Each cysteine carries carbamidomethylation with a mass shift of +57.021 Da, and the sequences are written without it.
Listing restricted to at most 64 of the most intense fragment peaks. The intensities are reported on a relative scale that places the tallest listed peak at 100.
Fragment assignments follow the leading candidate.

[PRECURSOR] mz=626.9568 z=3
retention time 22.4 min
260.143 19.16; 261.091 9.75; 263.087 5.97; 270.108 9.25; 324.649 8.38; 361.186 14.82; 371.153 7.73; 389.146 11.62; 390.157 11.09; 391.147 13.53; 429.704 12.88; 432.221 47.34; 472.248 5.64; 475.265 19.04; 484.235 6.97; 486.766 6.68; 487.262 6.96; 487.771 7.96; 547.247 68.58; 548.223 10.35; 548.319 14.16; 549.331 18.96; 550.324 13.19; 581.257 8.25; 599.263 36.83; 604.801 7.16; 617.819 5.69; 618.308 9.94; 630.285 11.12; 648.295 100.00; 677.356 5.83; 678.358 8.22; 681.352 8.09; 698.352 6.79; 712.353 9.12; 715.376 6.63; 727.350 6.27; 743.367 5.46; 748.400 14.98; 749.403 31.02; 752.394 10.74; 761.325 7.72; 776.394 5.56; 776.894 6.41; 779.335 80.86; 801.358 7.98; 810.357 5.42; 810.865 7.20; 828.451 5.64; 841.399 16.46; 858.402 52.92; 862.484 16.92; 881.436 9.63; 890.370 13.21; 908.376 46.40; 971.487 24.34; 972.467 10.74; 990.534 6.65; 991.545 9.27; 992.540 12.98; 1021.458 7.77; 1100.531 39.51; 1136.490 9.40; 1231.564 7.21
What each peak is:
  260.14 b2
  261.09 int EM
  270.11 int PGD
  324.65 y6^2
  361.19 y3
  371.15 int PGDT
  429.70 b8^2
  432.22 y4
  547.25 y5
  599.26 int PGDTID
  630.29 b6
  648.30 y6
  761.33 y7-H2O
  779.34 y7
  801.36 y15-H2O^2
  810.36 y15^2
  810.87 y15^2 M+1
  858.40 b8
  890.37 y8-H2O
  908.38 y8
  971.49 b9
  1021.46 y9
  1100.53 b10
  1136.49 y10
  1231.56 b11
What it could be:
* MKPGDTIDIEMTDAEGR, secure, 99%
Modifications: none
Calculated mass: 1877.8499 Da
Mass error: -0.7 ppm
Intensity explained: 62%
Bonds covered: 10 of 16
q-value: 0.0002
From protein: Fumarylacetoacetate hydrolase (MXAN_6349, Q1CYQ0)
Location: 296-312
Species: Myxococcus xanthus
Measured neutral mass: 1877.849 Da
Termini: one end was not made by the enzyme

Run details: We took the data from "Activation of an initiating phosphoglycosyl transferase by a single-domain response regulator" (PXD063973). The material is from Myxococcus xanthus DK 1622. Proteolysis: trypsin. Instrument: Orbitrap Exploris 480 (fragmentation by HCD).